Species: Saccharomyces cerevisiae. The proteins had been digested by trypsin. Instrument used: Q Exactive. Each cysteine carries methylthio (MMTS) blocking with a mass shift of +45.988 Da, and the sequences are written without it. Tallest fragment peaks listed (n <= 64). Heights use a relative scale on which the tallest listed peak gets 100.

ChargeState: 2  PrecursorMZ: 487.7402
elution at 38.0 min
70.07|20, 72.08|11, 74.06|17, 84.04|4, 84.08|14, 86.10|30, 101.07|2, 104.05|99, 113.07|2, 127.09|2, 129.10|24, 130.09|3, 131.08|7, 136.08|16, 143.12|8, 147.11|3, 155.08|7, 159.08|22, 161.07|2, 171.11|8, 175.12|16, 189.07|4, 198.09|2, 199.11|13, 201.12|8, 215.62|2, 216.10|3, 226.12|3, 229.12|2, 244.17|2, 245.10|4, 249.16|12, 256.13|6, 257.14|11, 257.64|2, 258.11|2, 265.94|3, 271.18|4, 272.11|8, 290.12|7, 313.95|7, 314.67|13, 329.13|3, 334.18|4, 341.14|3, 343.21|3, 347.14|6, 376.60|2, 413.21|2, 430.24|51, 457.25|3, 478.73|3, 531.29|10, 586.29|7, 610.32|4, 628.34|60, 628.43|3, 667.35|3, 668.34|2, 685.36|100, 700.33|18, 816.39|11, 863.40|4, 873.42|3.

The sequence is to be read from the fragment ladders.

In neutral form, the 2+ precursor at m/z 487.7402 has a mass of 973.466 Da.

For the y series, read from the C-terminus and start from water plus a proton (19.018):
y1 175.12: +156.10 = R
y? 430.24: +255.12 = unidentified residues
y? 531.29: +101.05 = T
y? 628.34: +97.05 = P
y? 685.36: +57.02 = G
y? 816.39: +131.03 = M
y? 873.42: +57.03 = G
Gap from the last y ion to MH+: 101.05 = T

From a start of one proton (1.007), the b ions read from the N-terminal end:
b2 159.08: +158.07 = possibly A + S, or G + T
b3 290.12: +131.04 = M
b4 347.14: +57.02 = G

Combined: TGMGPT<gap 255.12>R. These steps give only the mass of each gap.

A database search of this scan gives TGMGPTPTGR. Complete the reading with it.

PTG accounts for the 255.12 gap (calc. 255.122).
Its calculated mass is 973.465 Da, and the precursor gives 973.466.

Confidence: very high
Peak assignments:
imm P	70.07
a(1)	74.06
imm M	104.05
int. GP-CO	127.09
a(2)	131.08
int. GP	155.08
b(2)	159.08
int. GM-CO	161.07
int. PT-CO	171.11
y(1)	175.12
int. GM	189.07
int. PT	199.11
int. GPT	256.13
y(5)-H2O^2	257.14
b(3)-H2O	272.11
b(3)	290.12
y(6)^2	314.67
b(4)-H2O	329.13
y(7)-H2O^2	334.18
b(4)	347.14
y(4)-NH3	413.21
y(4)	430.24
prec-H2O^2	478.73
y(5)	531.29
y(6)-H2O	610.32
y(6)	628.34
y(7)-H2O	667.35
y(7)-NH3	668.34
y(7)	685.36
y(8)	816.39
y(9)	873.42